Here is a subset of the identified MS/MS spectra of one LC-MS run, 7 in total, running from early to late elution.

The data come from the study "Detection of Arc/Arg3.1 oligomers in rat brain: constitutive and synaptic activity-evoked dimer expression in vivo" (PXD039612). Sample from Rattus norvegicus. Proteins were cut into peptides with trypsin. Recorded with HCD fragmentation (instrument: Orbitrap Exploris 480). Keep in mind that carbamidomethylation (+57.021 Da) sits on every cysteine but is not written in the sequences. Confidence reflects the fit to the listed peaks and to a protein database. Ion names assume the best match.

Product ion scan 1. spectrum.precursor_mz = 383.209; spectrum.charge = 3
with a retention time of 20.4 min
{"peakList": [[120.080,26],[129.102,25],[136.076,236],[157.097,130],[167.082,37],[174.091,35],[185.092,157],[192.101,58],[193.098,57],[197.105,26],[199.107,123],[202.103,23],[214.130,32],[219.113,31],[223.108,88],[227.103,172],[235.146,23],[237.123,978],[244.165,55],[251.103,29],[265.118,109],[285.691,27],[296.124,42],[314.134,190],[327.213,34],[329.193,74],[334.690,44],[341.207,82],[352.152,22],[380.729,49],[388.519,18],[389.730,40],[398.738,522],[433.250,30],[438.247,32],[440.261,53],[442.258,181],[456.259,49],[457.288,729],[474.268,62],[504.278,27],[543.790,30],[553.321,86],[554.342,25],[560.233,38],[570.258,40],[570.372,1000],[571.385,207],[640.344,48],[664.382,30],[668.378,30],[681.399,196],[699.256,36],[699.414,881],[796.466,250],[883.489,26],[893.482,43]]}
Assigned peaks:
mz,ion
244.17,y2 +PK
457.29,y4 +GR
570.37,y5 +L
285.69,y5++
699.41,y6 +E
796.47,y7 +P
398.74,y7++
442.26,y8++ +S
265.12,b2 +TY
352.15,b3 +S
129.10,y1-H2O
440.26,y4-NH3
681.40,y6-H2O
341.21,y6-H2O++
389.73,y7-H2O++
433.25,y8-H2O++
560.23,b5-H2O
237.12,a2
157.10,SP-CO internal
167.08,SP-H2O internal
185.09,SP internal
199.11,PE-CO internal
214.13,GR internal
223.11,YS-CO internal
227.10,PE internal
251.10,YS internal
296.12,SPE-H2O internal
314.13,SPE internal
327.21,LGR internal
456.26,ELGR internal
136.08,immonium Y
Ranked matches: {"TYSPELGRPK": "99%"}
Mods: none
Calculated mass: 1146.6033 Da
Matched intensity: 85%
Cleavages seen: 6 of 9

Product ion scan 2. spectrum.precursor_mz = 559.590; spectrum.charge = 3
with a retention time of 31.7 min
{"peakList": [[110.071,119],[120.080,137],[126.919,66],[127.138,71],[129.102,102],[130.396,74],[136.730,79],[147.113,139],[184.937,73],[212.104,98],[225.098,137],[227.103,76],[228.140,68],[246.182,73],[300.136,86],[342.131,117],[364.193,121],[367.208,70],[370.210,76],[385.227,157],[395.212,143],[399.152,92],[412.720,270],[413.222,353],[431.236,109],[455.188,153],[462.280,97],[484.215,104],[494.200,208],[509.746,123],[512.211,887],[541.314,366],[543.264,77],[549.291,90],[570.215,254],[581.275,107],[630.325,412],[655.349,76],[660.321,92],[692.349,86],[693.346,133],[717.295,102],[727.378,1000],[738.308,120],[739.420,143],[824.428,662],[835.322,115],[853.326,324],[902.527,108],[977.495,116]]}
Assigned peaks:
mz,ion
147.11,y1 +K
630.33,y5
727.38,y6 +P
364.19,y6++
824.43,y7 +P
412.72,y7++
225.10,b2 +HS
455.19,b4 +TE
512.21,b5 +G
738.31,b7 +PE
853.33,b8 +D
129.10,y1-H2O
494.20,b5-H2O
835.32,b8-H2O
484.22,a5
227.10,PE internal
342.13,PED internal
399.15,GPED internal
581.28,PPWAE internal
110.07,immonium H
Ranked matches: {"HSTEGPEDPPPWAEK": "99%"}
Mods: none
Calculated mass: 1675.7478 Da
Matched intensity: 59%
Cleavages seen: 8 of 14

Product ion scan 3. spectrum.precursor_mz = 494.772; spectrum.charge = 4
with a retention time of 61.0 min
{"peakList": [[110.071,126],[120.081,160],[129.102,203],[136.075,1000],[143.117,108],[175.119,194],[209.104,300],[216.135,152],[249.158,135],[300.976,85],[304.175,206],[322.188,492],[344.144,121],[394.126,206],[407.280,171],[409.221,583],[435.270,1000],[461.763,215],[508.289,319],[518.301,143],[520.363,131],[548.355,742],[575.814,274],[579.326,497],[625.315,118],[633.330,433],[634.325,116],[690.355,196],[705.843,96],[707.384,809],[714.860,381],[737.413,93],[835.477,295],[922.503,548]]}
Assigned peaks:
mz,ion
175.12,y1 +R
409.22,y3 +AY
508.29,y4 +V
579.33,y5 +A
707.38,y6 +Q
835.48,y7 +K
922.50,y8 +S
461.76,y8++
518.30,y9++ +L
575.81,y10++ +D
633.33,y11++ +D
714.86,y12++ +Y
209.10,b2 +HA
322.19,b3 +L
435.27,b4 +I
548.36,b5 +I
690.36,y6-NH3
304.18,b3-H2O
407.28,a4
520.36,a5
216.14,SK internal
344.14,DDL internal
394.13,YDD internal
110.07,immonium H
136.08,immonium Y
Ranked matches: {"HALIIYDDLSKQAVAYR": "99%"}
Mods: none
Calculated mass: 1975.0527 Da
Matched intensity: 90%
Cleavages seen: 14 of 16

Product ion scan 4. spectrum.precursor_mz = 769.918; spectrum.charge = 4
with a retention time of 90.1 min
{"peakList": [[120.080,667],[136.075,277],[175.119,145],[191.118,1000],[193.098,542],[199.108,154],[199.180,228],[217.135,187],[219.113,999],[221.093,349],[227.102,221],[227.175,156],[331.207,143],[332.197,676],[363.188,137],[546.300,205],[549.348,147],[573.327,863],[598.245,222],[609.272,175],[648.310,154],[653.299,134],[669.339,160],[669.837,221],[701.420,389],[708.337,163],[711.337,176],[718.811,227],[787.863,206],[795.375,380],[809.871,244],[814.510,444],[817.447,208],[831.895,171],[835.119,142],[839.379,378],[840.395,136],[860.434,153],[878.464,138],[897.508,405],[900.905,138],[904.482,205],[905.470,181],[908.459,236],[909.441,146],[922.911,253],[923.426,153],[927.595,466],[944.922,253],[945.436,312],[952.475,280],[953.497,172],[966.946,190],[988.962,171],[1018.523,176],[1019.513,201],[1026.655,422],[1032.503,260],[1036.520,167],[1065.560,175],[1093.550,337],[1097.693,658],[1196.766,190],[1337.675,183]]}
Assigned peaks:
mz,ion
363.19,y3 +SEK
573.33,y5 +PI
701.42,y6 +K
814.51,y7 +L
927.60,y8 +L
1026.66,y9 +V
1097.69,y10 +A
549.35,y10++
1196.77,y11 +V
897.51,y16++
219.11,b2 +AF
332.20,b3 +L
191.12,a2
199.18,LL-CO internal
227.18,LL internal
598.25,PQENE internal
120.08,immonium F
Ranked matches: {"AFLLMVSQHQQPQENEVAVLLKPISEK": "90%"}
Mods: none
Calculated mass: 3075.6427 Da
Matched intensity: 45%
Cleavages seen: 11 of 26

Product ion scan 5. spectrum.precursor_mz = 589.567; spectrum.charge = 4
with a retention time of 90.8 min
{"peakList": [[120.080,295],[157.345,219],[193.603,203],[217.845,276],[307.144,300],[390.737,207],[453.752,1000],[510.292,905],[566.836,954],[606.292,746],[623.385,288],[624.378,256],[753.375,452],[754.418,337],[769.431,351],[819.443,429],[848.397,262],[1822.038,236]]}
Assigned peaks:
mz,ion
307.14,y2 +CK
606.29,y5 +DAI
769.43,b8
453.75,b9++ +H
510.29,b10++ +I
566.84,b11++ +I
623.39,b12++ +I
754.42,b14++ +FD
120.08,immonium F
Ranked matches: {"RLGANSGLHIIIFDEIDAICK": "90%"}
Mods: only the fixed ones
Calculated mass: 2354.2417 Da
Matched intensity: 67%
Cleavages seen: 8 of 20

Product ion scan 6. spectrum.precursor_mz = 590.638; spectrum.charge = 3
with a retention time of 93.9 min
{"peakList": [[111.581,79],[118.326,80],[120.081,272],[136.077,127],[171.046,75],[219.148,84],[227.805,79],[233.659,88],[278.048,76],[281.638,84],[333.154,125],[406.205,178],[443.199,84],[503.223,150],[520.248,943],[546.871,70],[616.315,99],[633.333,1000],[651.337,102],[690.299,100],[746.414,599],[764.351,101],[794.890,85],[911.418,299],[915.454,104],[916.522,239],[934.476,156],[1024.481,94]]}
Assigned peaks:
mz,ion
406.21,y4
520.25,y5 +N
633.33,y6 +I
746.41,y7 +L
916.52,y9 +GI
333.15,b3 +FGQ
911.42,b8
1024.48,b9 +I
503.22,y5-NH3
616.32,y6-NH3
120.08,immonium F
Ranked matches: {"FGQFCTLGILINSGSR": "90%"}
Mods: only the fixed ones
Calculated mass: 1768.8930 Da
Matched intensity: 72%
Cleavages seen: 7 of 15

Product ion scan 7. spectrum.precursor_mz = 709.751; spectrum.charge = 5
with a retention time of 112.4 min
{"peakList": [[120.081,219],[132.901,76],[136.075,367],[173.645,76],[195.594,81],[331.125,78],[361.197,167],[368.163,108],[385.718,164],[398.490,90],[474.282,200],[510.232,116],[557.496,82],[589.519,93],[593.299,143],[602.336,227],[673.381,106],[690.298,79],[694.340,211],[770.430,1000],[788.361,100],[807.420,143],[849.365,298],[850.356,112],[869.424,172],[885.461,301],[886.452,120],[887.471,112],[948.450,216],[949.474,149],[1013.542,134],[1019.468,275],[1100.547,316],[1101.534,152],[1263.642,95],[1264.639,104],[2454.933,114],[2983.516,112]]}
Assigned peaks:
mz,ion
361.20,y2 +WR
474.28,y3 +I
602.34,y4 +Q
673.38,y5 +A
770.43,y6 +P
385.72,y6++
885.46,y7 +D
1100.55,y9 +SQ
1263.64,y23++
849.37,b7
1019.47,b9 +VA
510.23,b9++
593.30,b11-H2O++
949.47,b19-NH3++
331.13,SQD internal
368.16,GYF internal
120.08,immonium F
136.08,immonium Y
Ranked matches: {"FDKEEEAVAIANAADVGLAGYFYSQDPAQIWR": "90%"}
Mods: none
Calculated mass: 3543.6947 Da
Matched intensity: 65%
Cleavages seen: 9 of 31